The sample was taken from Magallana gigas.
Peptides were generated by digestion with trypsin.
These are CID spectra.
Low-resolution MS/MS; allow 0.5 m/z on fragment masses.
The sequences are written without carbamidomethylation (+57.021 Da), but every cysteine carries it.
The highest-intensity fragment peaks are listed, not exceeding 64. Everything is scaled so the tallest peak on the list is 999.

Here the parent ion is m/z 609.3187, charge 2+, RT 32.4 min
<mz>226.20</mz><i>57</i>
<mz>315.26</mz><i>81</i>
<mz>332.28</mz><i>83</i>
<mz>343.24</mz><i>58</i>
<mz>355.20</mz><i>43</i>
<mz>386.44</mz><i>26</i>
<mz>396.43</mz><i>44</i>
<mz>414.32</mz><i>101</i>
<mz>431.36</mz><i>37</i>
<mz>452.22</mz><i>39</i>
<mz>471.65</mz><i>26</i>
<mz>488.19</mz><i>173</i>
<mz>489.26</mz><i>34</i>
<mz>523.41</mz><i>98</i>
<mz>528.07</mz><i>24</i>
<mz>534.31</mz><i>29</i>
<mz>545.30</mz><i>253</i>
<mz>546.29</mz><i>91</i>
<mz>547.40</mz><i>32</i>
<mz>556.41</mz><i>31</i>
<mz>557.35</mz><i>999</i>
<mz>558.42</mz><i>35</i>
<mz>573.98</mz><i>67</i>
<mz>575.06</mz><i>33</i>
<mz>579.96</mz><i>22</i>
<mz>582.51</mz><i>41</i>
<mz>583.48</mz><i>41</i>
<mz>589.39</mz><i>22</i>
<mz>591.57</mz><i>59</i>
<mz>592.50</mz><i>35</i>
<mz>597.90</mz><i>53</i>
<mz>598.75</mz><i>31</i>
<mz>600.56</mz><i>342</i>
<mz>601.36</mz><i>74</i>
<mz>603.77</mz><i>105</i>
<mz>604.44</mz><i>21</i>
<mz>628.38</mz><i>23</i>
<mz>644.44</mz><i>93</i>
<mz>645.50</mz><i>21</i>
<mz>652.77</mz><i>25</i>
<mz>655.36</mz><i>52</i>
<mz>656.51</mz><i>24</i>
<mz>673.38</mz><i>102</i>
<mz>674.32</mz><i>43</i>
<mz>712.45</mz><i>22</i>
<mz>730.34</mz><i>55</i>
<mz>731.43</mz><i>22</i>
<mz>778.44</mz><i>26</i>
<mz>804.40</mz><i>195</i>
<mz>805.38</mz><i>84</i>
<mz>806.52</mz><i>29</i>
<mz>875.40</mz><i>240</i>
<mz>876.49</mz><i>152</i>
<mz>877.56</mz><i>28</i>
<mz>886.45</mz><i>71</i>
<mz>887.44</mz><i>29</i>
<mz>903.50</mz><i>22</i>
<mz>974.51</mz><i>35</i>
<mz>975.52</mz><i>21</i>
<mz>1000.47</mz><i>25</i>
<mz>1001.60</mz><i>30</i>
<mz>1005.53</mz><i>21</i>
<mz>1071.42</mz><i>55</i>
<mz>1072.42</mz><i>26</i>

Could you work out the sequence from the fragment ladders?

Precursor m/z = 609.3187, charge = 2+, neutral mass = 1216.623 Da.

Beginning at water plus a proton (19.018), read the y ions from the C-terminus:
y(n) 332.28: +313.26 = a gap, left open
y(n) 431.36: +99.08 = V
y(n) 488.19: +56.83 = G
y(n) 545.30: +57.11 = G
y(n) 644.44: +99.14 = V
y(n) 804.40: +159.96 = C(+57.02)
y(n) 875.40: +71.00 = A
y(n) 974.51: +99.11 = V
Step from the final y ion to the whole peptide (MH+): 243.12 = a gap consistent with D + K/Q, or E + N, or G + W, or R + S

b series read N-terminus first; origin at a proton (1.007):
b(n) 343.24: +342.23 = a gap consistent with R + W
b(n) 414.32: +71.08 = A
b(n) 673.38: +259.06 = a gap consistent with C(+57.02) + V, or K/Q + M
b(n) 730.34: +56.96 = G
b(n) 886.45: +156.11 = a gap consistent with R, or G + V
b(n) 1000.47: +114.02 = N
b(n) 1071.42: +70.95 = A
How far from the last b ion to MH+ minus water? 128.20 = K/Q

Partial sequence: [243.12 Da]VACVGGVNA(K/Q).

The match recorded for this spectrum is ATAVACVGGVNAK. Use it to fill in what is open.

ATA weighs 243.122, for the gap of 243.12.
Total: 1216.623 Da calculated, 1216.623 Da from the precursor.

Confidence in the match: 99%
Peak annotations: 226.20 = b3-H2O; 315.26 = a4 or y3-NH3; 332.28 = y3; 343.24 = b4; 414.32 = b5; 431.36 = y4; 488.19 = y5; 489.26 = y5 isotope; 523.41 = y11 2+; 545.30 = y6; 546.29 = y6 isotope; 600.56 = precursor-H2O 2+; 644.44 = y7; 645.50 = y7 isotope; 655.36 = b7-H2O; 656.51 = b7-H2O isotope; 673.38 = b7; 674.32 = b7 isotope; 712.45 = b8-H2O; 730.34 = b8; 731.43 = b8 isotope; 804.40 = y8; 805.38 = y8 isotope; 875.40 = y9; 876.49 = y9 isotope; 886.45 = b10; 887.44 = b10 isotope; 974.51 = y10; 975.52 = y10 isotope; 1000.47 = b11; 1071.42 = b12; 1072.42 = b12 isotope